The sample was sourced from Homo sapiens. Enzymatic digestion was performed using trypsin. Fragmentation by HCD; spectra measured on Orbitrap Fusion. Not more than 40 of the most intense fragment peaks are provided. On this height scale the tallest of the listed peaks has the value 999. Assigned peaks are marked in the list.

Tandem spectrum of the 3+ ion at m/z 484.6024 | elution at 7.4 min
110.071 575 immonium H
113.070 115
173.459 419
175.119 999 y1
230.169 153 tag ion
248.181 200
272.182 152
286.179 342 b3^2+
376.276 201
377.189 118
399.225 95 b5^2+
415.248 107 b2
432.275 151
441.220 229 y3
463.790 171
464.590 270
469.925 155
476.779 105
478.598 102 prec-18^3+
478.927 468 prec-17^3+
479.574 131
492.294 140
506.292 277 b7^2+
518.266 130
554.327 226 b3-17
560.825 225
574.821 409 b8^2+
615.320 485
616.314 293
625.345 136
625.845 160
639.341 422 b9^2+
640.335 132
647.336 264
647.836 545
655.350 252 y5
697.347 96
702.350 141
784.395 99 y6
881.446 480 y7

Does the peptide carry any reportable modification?
The answer is yes: a TMT 6/10/11-plex tag on the N-terminus.

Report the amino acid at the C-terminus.
The residue is arginine (R).

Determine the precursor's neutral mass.
1450.785 Da = 3 × (m/z − 1.00728).

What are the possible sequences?
[TMT6plex]-GQRPETLHER, probability 0.99